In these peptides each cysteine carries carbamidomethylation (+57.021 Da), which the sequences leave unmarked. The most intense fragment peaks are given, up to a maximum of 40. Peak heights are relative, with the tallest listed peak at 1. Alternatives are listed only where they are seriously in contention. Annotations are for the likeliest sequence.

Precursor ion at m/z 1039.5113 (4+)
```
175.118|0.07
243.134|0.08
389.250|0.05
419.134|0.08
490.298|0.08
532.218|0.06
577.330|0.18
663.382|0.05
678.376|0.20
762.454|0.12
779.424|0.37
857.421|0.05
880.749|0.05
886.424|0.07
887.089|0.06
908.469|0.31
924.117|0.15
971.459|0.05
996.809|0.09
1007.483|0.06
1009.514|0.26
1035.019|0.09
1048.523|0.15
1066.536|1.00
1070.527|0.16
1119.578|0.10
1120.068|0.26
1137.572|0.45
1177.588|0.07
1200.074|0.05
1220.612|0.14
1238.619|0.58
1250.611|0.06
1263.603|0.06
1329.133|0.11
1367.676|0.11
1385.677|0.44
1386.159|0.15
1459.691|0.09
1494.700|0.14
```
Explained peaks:
| m/z | ion |
|---|---|
| 175.118 | y1 +R |
| 389.250 | y3 +TL |
| 490.298 | y4 +T |
| 577.330 | y5 +S |
| 678.376 | y6 +T |
| 779.424 | y7 +T |
| 908.469 | y8 +E |
| 1009.514 | y9 +T |
| 1066.536 | y10 +G |
| 1137.572 | y11 +A |
| 1238.619 | y12 +T |
| 1385.677 | y13 +F |
| 243.134 | b2 +IE |
| 971.459 | b8 |
| 1035.019 | b17^2 |
| 1070.527 | b18^2 +A |
| 1120.068 | b19^2 +V |
| 1200.074 | b20^2 +C |
| 1329.133 | b23^2 +GSN |
| 886.424 | b23^3 |
| 924.117 | b24^3 +L |
| 1048.523 | y10-18 |
| 1220.612 | y12-18 |
| 1367.676 | y13-18 |
| 1263.603 | b22-17^2 |
| 419.134 | int. CGSN |
Candidate: IEEEKDNLKSEFHLENLAVCGSNLFTAGTETTSTTLR (prob. 99%)
Modifications: only the fixed ones | Elemental formula: C177H284N48O65S | Calculated monoisotopic mass: 4154.0114 Da | Error: +1.1 ppm | Cleavages seen: 19 of 36 | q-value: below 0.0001 | Protein match: Cytochrome P450 2C23 (Cyp2c23, P24470) | Taxon: Rattus norvegicus | Order not shown by the fragments: I1-E2, E3-L8, K9-L17, G21-N23, T35-L36

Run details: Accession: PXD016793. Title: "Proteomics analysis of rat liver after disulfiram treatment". The sample was obtained from Rattus norvegicus. Conditions of this sample: strain: Sprague-Dawley; material: liver; treatment: disulfiram; dose: 100 mg/kg body weight; medium: standard diet; time: 12 weeks. The protease here was trypsin. The mass spectrometer used was Q Exactive, with HCD as the fragmentation method.